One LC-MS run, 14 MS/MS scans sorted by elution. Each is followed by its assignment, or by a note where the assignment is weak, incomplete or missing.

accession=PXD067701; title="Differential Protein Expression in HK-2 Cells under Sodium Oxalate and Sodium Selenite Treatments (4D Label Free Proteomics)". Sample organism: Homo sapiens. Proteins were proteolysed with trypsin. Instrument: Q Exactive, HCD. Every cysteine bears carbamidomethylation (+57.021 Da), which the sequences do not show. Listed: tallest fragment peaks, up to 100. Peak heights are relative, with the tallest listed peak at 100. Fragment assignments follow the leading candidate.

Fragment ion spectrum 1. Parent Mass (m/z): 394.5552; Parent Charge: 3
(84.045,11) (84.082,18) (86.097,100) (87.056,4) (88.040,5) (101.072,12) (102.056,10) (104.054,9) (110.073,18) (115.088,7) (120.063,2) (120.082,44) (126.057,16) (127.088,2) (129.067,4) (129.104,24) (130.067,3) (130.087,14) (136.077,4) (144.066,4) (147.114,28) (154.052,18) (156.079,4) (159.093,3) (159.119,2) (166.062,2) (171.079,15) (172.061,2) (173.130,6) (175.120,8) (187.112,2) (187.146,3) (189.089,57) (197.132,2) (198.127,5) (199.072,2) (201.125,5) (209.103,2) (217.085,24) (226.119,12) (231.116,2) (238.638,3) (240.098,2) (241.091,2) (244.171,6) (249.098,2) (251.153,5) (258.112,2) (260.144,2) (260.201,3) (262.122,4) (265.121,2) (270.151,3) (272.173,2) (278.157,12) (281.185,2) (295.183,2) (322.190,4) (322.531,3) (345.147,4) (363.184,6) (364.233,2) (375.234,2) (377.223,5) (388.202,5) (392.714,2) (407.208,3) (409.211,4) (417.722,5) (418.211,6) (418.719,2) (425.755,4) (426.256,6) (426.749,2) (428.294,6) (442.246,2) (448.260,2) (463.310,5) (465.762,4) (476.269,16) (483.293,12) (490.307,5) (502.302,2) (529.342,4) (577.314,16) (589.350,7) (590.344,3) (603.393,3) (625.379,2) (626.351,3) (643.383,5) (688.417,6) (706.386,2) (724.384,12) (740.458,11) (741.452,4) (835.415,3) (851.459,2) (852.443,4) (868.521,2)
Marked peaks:
- y(1) +K, 147.114
- y(2) +M, 278.157
- y(3) +V, 377.223
- y(4) +L, 490.307
- y(5) +L, 603.393
- y(6) +H, 740.458
- y(7) +Q, 868.521
- y(8)++ +P, 483.293
- y(8)+++, 322.531
- b(2) +SE, 217.085
- y(1)-H2O, 129.104
- y(1)-NH3, 130.087
- y(2)-H2O, 260.144
- y(7)-NH3++, 426.256
- b(2)-H2O, 199.072
- a(2), 189.089
- int PQH, 363.184
- int HLLV, 463.310
- int PQHL, 476.269
- int PQHLL, 589.350
- immonium E-H2O, 84.045
- immonium K-NH3, 84.082
- immonium L/I, 86.097
- immonium Q, 101.072
- immonium E, 102.056
- immonium M, 104.054
- immonium H, 110.073
Best candidate: SEPQHLLVMK (high, 99%)

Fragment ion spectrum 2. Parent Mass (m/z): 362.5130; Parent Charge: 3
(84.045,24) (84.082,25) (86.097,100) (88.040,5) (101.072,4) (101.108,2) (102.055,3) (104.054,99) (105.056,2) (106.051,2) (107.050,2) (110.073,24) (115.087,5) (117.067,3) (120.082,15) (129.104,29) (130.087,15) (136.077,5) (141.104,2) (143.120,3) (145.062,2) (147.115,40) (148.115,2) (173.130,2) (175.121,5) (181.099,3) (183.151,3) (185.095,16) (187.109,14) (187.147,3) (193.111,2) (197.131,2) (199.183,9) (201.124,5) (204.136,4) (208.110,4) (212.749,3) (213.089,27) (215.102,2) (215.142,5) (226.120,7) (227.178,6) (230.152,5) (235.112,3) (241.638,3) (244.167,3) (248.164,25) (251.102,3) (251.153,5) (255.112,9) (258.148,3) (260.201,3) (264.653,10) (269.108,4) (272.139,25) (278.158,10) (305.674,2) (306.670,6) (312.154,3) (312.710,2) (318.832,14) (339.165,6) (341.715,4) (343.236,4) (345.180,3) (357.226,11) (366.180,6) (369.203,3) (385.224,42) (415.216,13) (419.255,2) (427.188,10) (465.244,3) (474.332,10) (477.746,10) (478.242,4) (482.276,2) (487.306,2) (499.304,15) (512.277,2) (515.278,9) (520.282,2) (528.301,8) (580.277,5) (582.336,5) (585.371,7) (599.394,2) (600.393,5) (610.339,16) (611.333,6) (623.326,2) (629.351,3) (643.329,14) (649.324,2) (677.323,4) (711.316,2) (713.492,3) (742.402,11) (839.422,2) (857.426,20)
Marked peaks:
- y(1) +K, 147.115
- y(2) +M, 278.158
- y(3) +H, 415.216
- y(3)++, 208.110
- y(4) +L, 528.301
- y(4)++, 264.653
- y(5) +D, 643.329
- y(6) +V, 742.402
- y(7) +D, 857.426
- y(8)++ +P, 477.746
- y(8)+++, 318.832
- y(1)-H2O, 129.104
- y(1)-NH3, 130.087
- y(7)-H2O, 839.422
- int DLH, 366.180
- int PDVD, 427.188
- immonium K-NH3, 84.082
- immonium L/I, 86.097
- immonium D, 88.040
- immonium K, 101.108
- immonium M, 104.054
- immonium H, 110.073
- immonium M iso1, 105.056
Best candidate: MPDVDLHMK (high, 99%)

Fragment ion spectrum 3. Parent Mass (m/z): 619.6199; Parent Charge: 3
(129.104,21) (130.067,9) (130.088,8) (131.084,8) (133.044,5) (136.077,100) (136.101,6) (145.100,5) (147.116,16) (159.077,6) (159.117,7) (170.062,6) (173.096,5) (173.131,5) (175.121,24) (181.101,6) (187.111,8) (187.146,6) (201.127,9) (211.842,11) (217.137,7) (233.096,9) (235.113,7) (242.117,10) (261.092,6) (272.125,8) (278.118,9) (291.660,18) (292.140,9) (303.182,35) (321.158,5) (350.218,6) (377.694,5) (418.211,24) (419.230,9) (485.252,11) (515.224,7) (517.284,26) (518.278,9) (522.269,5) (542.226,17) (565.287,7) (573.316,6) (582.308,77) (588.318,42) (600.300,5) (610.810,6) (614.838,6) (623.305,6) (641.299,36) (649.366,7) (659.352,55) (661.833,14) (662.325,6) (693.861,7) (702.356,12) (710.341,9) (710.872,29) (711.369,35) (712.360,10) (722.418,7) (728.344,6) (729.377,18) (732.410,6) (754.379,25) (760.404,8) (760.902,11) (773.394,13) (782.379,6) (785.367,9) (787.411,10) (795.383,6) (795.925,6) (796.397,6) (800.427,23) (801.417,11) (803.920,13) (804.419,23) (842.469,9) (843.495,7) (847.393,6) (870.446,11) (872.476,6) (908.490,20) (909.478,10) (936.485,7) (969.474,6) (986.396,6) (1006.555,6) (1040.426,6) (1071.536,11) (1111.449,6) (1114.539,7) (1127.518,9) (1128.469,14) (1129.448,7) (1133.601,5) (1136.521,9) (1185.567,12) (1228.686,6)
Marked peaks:
- y(1) +R, 175.121
- y(3) +FY, 485.252
- y(4) +P, 582.308
- y(4)++, 291.660
- y(5) +F, 729.377
- y(6) +A, 800.427
- y(9) +NEA, 1114.539
- y(10) +A, 1185.567
- y(11)++ +H, 661.833
- y(12)++ +P, 710.341
- y(14)++ +NC, 847.393
- b(2) +YN, 278.118
- b(8), 986.396
- b(10) +AA, 1128.469
- y(2)-NH3, 321.158
- y(4)-NH3, 565.287
- y(5)-NH3, 712.360
- b(2)-NH3, 261.092
- b(10)-NH3, 1111.449
- int EAA, 272.125
- immonium C(cam), 133.044
- immonium Y, 136.077
Best candidate: YNCPHANEAAFPFYR (high, 99%)

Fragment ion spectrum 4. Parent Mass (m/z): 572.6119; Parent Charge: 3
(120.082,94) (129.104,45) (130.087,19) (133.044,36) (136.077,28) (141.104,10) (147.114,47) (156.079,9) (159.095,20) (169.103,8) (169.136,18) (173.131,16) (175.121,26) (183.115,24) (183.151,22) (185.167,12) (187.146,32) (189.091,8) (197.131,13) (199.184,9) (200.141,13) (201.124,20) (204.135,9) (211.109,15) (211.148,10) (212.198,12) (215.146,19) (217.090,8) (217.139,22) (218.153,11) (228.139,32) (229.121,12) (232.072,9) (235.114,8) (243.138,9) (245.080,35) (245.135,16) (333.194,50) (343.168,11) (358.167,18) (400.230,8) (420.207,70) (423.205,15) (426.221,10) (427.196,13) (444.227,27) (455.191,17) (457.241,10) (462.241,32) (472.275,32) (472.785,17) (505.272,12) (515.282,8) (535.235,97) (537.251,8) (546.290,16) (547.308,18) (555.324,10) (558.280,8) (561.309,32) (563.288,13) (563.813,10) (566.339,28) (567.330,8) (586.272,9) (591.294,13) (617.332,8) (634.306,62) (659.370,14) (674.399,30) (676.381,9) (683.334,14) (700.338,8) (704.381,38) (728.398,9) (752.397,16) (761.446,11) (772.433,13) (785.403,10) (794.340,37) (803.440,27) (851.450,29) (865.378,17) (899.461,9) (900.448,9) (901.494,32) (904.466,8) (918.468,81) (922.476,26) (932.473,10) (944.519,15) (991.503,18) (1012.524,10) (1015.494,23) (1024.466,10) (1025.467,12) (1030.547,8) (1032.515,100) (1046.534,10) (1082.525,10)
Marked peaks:
- y(1) +R, 175.121
- y(4) +GMG, 420.207
- y(5) +D, 535.235
- y(6) +V, 634.306
- y(7) +C, 794.340
- y(8) +A, 865.378
- b(4), 423.205
- b(6) +PA, 591.294
- b(7) +L, 704.381
- b(8) +F, 851.450
- b(10) +AC, 1082.525
- b(9)-H2O, 904.466
- a(7), 676.381
- immonium F, 120.082
- immonium C(cam), 133.044
Best candidate: SPTHPALFACVDGMGR (high, 99%)

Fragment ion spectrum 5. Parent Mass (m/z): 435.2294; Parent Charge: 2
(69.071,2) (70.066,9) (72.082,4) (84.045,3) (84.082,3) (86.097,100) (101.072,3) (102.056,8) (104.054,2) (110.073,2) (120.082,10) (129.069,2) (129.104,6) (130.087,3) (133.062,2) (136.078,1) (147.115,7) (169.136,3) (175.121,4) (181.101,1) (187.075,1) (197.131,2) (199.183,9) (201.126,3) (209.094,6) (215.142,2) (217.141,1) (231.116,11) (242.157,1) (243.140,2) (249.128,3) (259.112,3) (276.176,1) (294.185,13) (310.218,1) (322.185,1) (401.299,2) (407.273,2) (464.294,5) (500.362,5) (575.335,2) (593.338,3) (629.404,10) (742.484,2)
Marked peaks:
- y(1) +K, 147.115
- y(2) +F, 294.185
- y(3) +L, 407.273
- y(4) +G, 464.294
- y(5) +E, 593.338
- y(1)-H2O, 129.104
- y(1)-NH3, 130.087
- y(2)-H2O, 276.176
- y(5)-H2O, 575.335
- b(2)-H2O, 259.112
- a(1), 102.056
- a(2), 249.128
- int EG, 187.075
- immonium E-H2O, 84.045
- immonium K-NH3, 84.082
- immonium L/I, 86.097
- immonium F, 120.082
Best candidate: EFEGLFK (high, 99%)

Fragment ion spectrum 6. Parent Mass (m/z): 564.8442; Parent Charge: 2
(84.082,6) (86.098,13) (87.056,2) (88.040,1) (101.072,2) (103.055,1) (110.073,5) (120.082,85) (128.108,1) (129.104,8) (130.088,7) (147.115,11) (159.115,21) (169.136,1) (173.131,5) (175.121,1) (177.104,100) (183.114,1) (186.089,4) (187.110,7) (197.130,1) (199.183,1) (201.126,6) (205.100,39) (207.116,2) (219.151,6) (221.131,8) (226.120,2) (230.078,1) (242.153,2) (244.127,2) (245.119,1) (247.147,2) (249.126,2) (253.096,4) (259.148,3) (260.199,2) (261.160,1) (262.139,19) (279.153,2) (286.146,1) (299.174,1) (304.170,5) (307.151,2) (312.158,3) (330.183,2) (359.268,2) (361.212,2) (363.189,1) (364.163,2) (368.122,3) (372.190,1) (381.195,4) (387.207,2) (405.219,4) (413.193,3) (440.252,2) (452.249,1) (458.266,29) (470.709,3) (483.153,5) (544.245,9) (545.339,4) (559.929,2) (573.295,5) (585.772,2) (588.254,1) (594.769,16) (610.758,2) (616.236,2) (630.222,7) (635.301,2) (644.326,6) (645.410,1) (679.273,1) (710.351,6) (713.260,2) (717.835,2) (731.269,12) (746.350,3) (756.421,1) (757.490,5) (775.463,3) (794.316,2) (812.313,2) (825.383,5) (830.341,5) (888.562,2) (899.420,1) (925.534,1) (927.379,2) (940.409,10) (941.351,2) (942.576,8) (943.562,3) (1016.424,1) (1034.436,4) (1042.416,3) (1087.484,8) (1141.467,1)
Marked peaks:
- y(1) +K, 147.115
- y(2) +L, 260.199
- y(3) +V, 359.268
- y(5) +GE, 545.339
- y(7) +IV, 757.490
- y(9) +GQ, 942.576
- b(2) +SV, 187.110
- b(3) +G, 244.127
- b(4) +Q, 372.190
- y(1)-H2O, 129.104
- y(1)-NH3, 130.088
- y(9)-NH3, 925.534
- b(3)-H2O, 226.120
- a(2), 159.115
- immonium K-NH3, 84.082
- immonium L/I, 86.098
- immonium Q, 101.072
Best candidate: SVGQIVGEVLK (medium, 80%)

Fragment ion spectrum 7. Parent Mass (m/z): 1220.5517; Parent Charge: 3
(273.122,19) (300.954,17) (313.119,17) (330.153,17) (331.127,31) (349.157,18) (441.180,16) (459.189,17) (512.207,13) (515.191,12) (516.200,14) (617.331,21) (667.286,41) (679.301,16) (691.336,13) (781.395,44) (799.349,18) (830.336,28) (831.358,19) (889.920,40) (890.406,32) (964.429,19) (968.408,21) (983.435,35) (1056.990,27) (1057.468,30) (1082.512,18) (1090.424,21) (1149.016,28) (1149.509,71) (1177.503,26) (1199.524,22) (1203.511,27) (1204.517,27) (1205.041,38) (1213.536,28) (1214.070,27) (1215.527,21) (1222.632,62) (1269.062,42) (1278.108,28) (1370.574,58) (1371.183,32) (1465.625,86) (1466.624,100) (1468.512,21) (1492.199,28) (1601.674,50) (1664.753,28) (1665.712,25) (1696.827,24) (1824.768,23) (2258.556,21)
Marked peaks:
- y(5), 667.286
- y(6) +Y, 830.336
- y(11), 1465.625
- y(14)++ +GQK, 889.920
- y(18)++, 1149.016
- b(3) +N[Deamidated]QS, 331.127
- b(4) +Q, 459.189
- b(5) +G, 516.200
- y(19)-NH3++, 1204.517
- b(3)-H2O, 313.119
- b(4)-H2O, 441.180
- b(9)-NH3, 1090.424
- int PWSQHY, 799.349
- y(18)++ iso1, 1149.509
- y(11) iso1, 1466.624
Best candidate: N[Deamidated]QSQGYNQWQQGQFWGQKPWSQHYHQGYY (medium, 65%) or NQSQGYNQWQQGQFWGQ[Deamidated]KPWSQHYHQGYY (very low, 10%) or NQ[Deamidated]SQGYNQWQQGQFWGQKPWSQHYHQGYY (very low, 5%)

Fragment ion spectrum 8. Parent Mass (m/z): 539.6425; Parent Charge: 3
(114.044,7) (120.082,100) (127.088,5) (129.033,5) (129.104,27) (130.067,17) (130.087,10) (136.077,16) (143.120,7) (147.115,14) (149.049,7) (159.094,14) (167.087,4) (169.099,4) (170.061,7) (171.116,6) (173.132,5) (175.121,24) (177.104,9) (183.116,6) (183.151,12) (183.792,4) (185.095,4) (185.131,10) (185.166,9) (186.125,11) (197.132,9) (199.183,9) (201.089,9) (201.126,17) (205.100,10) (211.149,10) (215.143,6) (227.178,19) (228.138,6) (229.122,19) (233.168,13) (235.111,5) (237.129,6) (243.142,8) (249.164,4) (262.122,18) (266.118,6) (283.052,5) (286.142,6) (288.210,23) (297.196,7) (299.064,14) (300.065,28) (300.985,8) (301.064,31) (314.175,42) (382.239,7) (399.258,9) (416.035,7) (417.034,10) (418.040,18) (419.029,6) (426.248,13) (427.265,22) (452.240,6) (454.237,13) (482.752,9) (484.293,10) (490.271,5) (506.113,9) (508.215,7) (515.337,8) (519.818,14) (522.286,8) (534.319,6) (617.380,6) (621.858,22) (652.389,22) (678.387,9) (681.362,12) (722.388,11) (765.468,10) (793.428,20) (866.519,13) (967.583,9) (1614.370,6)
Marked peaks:
- y(1) +R, 175.121
- y(4) +QIV, 515.337
- y(5) +H, 652.389
- y(6) +I, 765.468
- y(7) +T, 866.519
- y(8) +T, 967.583
- y(8)++, 484.293
- y(9)++ +A, 519.818
- y(11)++ +GF, 621.858
- y(12)++ +I, 678.387
- b(3) +GGF, 262.122
- immonium F, 120.082
Best candidate: GGFIGFATTIHQIVR (high, 99%)

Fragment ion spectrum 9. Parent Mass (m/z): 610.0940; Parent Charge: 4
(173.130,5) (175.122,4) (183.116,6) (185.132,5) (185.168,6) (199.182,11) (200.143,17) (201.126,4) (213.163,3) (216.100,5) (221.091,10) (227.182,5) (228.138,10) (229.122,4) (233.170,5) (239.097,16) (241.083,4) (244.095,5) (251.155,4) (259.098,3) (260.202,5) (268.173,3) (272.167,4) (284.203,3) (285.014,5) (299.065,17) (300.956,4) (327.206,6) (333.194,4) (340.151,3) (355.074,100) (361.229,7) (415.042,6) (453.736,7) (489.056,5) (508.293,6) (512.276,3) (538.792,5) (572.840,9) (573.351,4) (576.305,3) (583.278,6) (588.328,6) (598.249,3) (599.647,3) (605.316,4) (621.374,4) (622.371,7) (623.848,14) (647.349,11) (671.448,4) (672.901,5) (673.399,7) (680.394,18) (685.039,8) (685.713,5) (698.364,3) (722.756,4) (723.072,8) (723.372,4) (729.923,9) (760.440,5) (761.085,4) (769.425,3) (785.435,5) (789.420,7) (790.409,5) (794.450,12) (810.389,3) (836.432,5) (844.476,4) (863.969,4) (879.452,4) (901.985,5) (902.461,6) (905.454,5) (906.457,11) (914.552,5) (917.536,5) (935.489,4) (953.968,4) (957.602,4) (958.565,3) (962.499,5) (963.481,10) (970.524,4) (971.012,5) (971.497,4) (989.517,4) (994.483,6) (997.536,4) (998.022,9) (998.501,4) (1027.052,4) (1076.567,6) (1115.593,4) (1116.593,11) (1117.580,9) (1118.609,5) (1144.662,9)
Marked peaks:
- y(2) +IK, 260.202
- y(6), 671.448
- y(8) +DK, 914.552
- y(10) +TE, 1144.662
- y(10)++, 572.840
- y(11)++ +V, 622.371
- y(12)++ +T, 672.901
- y(15)++ +DEV, 844.476
- y(16)++ +D, 901.985
- y(17)++ +H, 970.524
- y(18)++ +L, 1027.052
- y(18)+++, 685.039
- y(20)+++ +LI, 760.440
- b(3) +SAL, 272.167
- b(9), 994.483
- b(12)++ +VTV, 647.349
- b(18)++, 997.536
- y(12)++ iso1, 673.399
Best candidate: SALILHDDEVTVTEDKINALIK (fairly high, 90%)

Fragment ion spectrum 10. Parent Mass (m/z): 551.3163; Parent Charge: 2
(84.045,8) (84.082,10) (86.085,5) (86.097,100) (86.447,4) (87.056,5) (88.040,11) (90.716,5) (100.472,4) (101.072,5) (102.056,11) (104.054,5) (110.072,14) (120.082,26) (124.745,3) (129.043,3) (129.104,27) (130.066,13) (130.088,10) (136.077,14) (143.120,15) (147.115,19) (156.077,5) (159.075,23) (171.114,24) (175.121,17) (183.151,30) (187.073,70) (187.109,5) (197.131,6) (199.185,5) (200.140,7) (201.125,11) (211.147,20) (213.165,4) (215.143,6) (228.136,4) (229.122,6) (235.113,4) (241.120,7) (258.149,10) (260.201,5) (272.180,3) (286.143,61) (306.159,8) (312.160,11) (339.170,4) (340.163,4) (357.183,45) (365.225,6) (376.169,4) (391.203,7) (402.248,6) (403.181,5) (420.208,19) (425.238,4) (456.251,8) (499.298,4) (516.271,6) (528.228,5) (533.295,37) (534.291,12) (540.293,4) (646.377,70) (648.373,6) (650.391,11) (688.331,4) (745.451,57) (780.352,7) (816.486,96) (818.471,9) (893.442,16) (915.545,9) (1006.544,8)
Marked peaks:
- y(1) +R, 175.121
- y(2) +M, 306.159
- y(3) +N, 420.208
- y(4) +L, 533.295
- y(5) +L, 646.377
- y(6) +V, 745.451
- y(7) +A, 816.486
- y(8) +V, 915.545
- b(2) +DA, 187.073
- b(3) +V, 286.143
- b(4) +A, 357.183
- b(5) +V, 456.251
- y(3)-NH3, 403.181
- y(4)-NH3, 516.271
- b(4)-H2O, 339.170
- a(1), 88.040
- a(2), 159.075
- a(3), 258.149
- int AV-CO, 143.120
- int AV, 171.114
- int LN-CO, 200.140
- int LN, 228.136
- immonium L/I, 86.097
- immonium N, 87.056
- immonium M, 104.054
Best candidate: DAVAVLLNMR (high, 99%)

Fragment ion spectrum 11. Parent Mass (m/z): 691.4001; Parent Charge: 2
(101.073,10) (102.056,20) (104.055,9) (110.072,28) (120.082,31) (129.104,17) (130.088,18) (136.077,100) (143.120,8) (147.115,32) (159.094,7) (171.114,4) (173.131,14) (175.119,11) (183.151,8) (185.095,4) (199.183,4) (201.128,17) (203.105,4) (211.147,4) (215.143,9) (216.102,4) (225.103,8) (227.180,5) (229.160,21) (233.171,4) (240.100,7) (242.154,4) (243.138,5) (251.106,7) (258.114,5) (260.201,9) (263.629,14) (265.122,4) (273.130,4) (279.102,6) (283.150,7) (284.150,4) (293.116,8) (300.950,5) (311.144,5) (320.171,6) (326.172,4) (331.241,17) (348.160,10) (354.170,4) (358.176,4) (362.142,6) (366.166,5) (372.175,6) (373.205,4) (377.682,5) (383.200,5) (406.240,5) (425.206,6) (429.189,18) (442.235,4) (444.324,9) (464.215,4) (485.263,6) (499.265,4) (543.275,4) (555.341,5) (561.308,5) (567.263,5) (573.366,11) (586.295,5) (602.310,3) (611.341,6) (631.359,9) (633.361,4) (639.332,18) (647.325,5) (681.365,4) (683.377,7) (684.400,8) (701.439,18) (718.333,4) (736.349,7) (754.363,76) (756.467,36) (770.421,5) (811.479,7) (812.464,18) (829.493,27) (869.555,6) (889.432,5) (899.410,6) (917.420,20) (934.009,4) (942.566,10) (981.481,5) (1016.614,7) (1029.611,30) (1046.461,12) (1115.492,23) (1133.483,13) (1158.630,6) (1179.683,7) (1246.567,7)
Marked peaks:
- y(1) +K, 147.115
- y(2) +L, 260.201
- y(7), 756.467
- y(8) +L, 869.555
- y(9) +F, 1016.614
- y(10) +Y, 1179.683
- b(2) +TT, 203.105
- b(3) +Y, 366.166
- y(1)-H2O, 129.104
- y(1)-NH3, 130.088
- b(2)-H2O, 185.095
- b(3)-H2O, 348.160
- immonium F, 120.082
- immonium Y, 136.077
Best candidate: TTYFLPLANTLK (high, 99%)

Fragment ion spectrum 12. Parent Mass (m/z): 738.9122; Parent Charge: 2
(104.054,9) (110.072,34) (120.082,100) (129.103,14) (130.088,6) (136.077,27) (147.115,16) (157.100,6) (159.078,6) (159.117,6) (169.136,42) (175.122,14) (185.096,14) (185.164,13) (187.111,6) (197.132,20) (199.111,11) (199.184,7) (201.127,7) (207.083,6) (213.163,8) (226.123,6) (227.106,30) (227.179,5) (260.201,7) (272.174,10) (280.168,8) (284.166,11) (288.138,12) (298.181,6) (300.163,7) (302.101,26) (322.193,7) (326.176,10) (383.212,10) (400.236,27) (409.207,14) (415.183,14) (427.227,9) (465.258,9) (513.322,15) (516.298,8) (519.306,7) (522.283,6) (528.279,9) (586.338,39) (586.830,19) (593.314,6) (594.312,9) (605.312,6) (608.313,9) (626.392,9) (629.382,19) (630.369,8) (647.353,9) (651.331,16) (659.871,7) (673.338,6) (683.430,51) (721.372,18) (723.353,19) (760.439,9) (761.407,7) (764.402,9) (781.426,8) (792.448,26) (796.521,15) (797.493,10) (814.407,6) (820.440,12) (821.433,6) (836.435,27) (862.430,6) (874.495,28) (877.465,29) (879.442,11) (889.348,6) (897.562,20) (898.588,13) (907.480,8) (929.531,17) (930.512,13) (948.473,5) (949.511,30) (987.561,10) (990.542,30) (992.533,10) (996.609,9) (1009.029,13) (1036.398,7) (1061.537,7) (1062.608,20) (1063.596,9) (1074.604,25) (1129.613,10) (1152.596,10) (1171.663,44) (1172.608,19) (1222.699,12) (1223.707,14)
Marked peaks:
- y(1) +K, 147.115
- y(2) +L, 260.201
- y(4) +QM, 519.306
- y(5) +Q, 647.353
- y(6) +L, 760.439
- y(7) +N, 874.495
- y(8) +I, 987.561
- y(9) +S, 1074.604
- y(10) +P, 1171.663
- y(10)++, 586.338
- y(11)++ +F, 659.871
- b(2) +AS, 159.078
- y(1)-H2O, 129.103
- y(1)-NH3, 130.088
- b(3)-H2O, 288.138
- int PSI-H2O, 280.168
- int PSI, 298.181
- immonium M, 104.054
- immonium F, 120.082
Best candidate: ASFPSINLQQMLK (fairly high, 90%)

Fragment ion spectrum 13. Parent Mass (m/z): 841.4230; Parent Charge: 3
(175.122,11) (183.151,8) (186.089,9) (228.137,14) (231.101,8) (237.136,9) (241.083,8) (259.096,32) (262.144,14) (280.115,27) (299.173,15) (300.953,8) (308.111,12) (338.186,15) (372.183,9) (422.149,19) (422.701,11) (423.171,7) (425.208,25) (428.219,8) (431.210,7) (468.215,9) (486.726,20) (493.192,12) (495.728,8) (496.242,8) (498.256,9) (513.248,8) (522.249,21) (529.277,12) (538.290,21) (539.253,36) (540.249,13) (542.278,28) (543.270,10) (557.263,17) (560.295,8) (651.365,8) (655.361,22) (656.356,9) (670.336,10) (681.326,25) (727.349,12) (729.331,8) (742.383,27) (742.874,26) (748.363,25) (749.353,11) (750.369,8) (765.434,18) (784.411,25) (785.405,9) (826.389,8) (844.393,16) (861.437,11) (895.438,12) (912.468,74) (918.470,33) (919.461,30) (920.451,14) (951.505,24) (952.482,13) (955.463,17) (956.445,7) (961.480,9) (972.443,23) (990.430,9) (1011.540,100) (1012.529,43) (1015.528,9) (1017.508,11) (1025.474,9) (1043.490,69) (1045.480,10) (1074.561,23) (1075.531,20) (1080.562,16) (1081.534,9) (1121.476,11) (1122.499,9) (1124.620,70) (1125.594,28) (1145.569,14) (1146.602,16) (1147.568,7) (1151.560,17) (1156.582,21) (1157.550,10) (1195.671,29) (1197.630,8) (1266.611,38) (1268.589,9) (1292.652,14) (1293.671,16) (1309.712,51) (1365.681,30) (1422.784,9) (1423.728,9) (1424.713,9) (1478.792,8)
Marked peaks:
- y(2) +DK, 262.144
- y(3) +Y, 425.208
- y(4) +L, 538.290
- y(5) +I, 651.365
- y(6) +N, 765.434
- y(7) +W, 951.505
- y(8) +E, 1080.562
- y(10) +DA, 1266.611
- y(11) +V, 1365.681
- y(12) +I, 1478.792
- b(2) +VH, 237.136
- b(3) +T, 338.186
- b(6) +VED, 681.326
- b(7) +Y, 844.393
- b(7)++, 422.701
- b(8) +Q, 972.443
- b(8)++, 486.726
- b(9) +A, 1043.490
- b(9)++, 522.249
- b(10) +I, 1156.582
- y(15)-NH3++, 912.468
- b(7)-H2O, 826.389
- b(9)-H2O, 1025.474
- b(9)-H2O++, 513.248
Best candidate: VHTVEDYQAIVDAEWNILYDK picked at isotope +1 (fairly high, 90%)

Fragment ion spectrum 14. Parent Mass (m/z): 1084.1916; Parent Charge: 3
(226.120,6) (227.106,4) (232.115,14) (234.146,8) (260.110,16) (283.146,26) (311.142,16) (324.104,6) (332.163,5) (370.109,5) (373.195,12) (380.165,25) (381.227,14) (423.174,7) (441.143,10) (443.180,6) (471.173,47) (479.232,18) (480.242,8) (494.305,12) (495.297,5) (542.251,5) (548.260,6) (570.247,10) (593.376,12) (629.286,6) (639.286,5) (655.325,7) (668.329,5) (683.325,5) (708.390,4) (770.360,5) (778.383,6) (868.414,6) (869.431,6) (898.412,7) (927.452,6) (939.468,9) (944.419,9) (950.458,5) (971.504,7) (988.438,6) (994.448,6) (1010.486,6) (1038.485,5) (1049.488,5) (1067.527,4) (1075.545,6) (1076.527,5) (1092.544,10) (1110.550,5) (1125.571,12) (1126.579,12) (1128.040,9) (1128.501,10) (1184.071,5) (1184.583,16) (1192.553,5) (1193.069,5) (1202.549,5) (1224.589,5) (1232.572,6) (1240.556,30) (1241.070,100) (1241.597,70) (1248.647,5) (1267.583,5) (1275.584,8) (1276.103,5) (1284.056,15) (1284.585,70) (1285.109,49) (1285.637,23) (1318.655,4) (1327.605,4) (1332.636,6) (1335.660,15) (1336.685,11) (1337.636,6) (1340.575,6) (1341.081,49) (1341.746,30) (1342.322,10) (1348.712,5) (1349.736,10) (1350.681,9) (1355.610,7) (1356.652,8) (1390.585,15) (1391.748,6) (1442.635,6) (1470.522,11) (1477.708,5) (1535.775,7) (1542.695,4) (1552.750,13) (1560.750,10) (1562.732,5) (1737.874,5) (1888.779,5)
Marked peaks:
- y(2) +SK, 234.146
- y(4) +LF, 494.305
- y(5) +V, 593.376
- y(6) +D, 708.390
- y(7) +C, 868.414
- y(8) +A, 939.468
- y(10) +SV, 1125.571
- y(15), 1737.874
- y(15)++, 869.431
- y(20)++, 1128.040
- y(21)++ +E, 1192.553
- y(22)++ +P, 1241.070
- y(23)++ +S, 1284.585
- y(25)+++ +VL, 927.452
- b(2) +FY, 311.142
- b(3) +C, 471.173
- b(4) +V, 570.247
- b(5) +L, 683.325
- b(6) +S, 770.360
- y(12)-H2O, 1335.660
- y(12)-H2O++, 668.329
- y(22)-NH3++, 1232.572
- y(23)-H2O++, 1275.584
- y(23)-NH3++, 1276.103
- y(24)-NH3++, 1332.636
- b(9)-H2O, 1049.488
- a(2), 283.146
- a(3), 443.180
- a(4), 542.251
- int CVL, 373.195
- int YCV, 423.174
- y(10) iso1, 1126.579
Best candidate: FYCVLSPEASEDDLN[Deamidated]RLDSVACDVLFSK (medium, 80%)